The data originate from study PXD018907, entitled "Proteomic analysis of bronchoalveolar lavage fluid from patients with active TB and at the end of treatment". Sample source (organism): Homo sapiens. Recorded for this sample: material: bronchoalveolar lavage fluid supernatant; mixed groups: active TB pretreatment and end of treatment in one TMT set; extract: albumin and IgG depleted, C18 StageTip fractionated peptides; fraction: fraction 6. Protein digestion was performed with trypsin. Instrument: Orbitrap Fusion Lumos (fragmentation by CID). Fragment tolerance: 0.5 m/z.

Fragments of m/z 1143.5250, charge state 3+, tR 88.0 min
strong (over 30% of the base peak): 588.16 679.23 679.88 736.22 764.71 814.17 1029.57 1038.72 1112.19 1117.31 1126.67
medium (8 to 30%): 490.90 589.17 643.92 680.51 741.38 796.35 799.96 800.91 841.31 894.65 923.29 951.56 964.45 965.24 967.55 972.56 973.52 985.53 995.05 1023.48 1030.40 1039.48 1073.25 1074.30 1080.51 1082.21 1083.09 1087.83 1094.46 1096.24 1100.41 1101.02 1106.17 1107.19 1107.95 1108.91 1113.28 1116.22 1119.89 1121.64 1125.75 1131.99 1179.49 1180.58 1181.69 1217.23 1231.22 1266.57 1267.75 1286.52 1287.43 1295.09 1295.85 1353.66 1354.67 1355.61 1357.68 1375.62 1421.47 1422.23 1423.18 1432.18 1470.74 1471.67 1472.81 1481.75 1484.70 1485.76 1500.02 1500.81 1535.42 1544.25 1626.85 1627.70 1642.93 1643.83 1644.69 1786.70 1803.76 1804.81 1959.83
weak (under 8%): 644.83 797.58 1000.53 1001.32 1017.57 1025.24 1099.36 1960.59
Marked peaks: y7 (841.31), y10 (1179.49), y12 (1353.66), y13 (1484.70), y17(2+) (951.56), y26(2+) (1421.47), b3 (588.16), b5 (796.35), b9 (1286.52), b9(2+) (643.92), b10 (1357.68), b10(2+) (679.23), b11 (1470.74), b11(2+) (736.22), b12(2+) (764.71), b13 (1626.85), b13(2+) (814.17), b14 (1786.70), b17(2+) (1038.72), b18(2+) (1082.21), b19(2+) (1125.75), b24-H2O(2+) (1422.23), b17-H2O(2+) or b26(3+) (1029.57), y11 or y23(2+) (1266.57), b3 M+1 (589.17), y10 M+1 (1180.58), y12 M+1 (1354.67), b13 M+1 (1627.70)
Peptide: (+229.16)-GWDAHTTC(+57.02)QALGVC(+57.02)GTMSSPLQC(+57.02)IHSPDL
Est. probability: 99%
PTMs: a TMT 6/10/11-plex tag on the N-terminus, carbamidomethylation on C8, carbamidomethylation on C14 and carbamidomethylation on C23; Molecular formula: C141[13C]4H227N40[15N]O47S4; Theoretical neutral mass: 3427.5620 Da; Intensity explained: 39%; Taxon: Homo sapiens; Measured neutral mass: 3427.553 Da